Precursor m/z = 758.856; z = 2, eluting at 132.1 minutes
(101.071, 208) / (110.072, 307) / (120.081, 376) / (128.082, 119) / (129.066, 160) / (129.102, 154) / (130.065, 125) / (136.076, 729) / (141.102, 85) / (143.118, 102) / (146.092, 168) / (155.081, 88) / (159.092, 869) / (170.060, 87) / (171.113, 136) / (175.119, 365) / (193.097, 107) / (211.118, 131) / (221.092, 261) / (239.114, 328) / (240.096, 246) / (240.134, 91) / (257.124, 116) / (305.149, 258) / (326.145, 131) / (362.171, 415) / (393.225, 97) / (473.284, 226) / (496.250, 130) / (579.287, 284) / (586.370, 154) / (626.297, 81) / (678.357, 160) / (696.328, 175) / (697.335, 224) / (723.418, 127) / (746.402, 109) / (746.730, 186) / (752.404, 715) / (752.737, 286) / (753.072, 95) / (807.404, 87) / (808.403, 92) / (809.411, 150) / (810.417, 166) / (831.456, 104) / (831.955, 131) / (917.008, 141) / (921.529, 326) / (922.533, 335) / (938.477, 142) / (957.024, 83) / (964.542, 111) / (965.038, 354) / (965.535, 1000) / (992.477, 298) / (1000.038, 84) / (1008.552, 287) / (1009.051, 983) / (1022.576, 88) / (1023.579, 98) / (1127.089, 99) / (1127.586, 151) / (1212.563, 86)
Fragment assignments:
  175.12 y1+ +R
  393.23 y3+ +AF
  579.29 y5+ +GE
  678.36 y6+ +V
  807.40 y7+ +E
  992.48 y9+ +AN
  1212.56 y11+ +GY
  305.15 b2+ +[Formyl]-YL
  362.17 b3+ +G
  120.08 immonium F
  136.08 immonium Y
Proposed peptide: [Formyl]-YLGYANEVGEAFR (prob. 0.90)
PTMs: formylation on the N-terminus
Chemical formula: C69H97N17O22
Calculated monoisotopic mass: 1515.6994 Da
Explained intensity: 22%
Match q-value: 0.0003
Protein: Mitochondrial fission process protein 1 (Mtfp1, Q9CRB8)
Organism: Mus musculus
Measured neutral mass: 1515.697 Da

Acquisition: The sample under study is from Mus musculus. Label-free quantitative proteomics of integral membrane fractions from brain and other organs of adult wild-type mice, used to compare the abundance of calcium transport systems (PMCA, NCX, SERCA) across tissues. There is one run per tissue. The sample: genotype: wild type; material: heart; extract: integral membrane fraction (carbonate-extracted); time: adult. Enzymatic digestion was performed using trypsin.